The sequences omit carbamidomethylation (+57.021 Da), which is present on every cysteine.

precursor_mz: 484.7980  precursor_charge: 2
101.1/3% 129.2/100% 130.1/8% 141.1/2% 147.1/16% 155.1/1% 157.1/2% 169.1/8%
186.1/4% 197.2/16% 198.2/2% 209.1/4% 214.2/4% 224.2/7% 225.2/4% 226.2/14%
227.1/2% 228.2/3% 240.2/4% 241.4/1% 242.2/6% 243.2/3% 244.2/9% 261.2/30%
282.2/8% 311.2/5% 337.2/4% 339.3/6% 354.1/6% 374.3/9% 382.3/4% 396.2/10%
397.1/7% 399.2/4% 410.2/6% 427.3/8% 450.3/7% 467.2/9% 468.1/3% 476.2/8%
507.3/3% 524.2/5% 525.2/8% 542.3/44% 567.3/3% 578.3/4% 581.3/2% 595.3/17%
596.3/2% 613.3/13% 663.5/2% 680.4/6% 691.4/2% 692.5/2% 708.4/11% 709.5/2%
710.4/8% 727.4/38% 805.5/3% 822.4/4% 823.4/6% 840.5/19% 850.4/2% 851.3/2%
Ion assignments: y1-18 (129.2), y6 (727.4), b5 (595.3), y1 (147.1), y5-17 (613.3), b4 (467.2), y3 (374.3), y6-17 (710.4), b2-18 (224.2), b4-17 (450.3), b3 (339.3), b2 (242.2), a3 (311.2), a2 (214.2), b7 (822.4), b5-17 (578.3), y2-18 (228.2), b4+i (468.1), b7-17 (805.5), b5+i (596.3)
Leading candidate: LQPQKQVK
Certainty: 60%
Neutral mass: 967.581 Da

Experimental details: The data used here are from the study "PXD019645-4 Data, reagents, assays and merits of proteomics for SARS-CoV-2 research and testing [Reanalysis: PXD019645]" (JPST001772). Proteins were digested with trypsin. Instrument for these spectra: Orbitrap Fusion Lumos. MS2 resolution: low (0.5 m/z tolerance).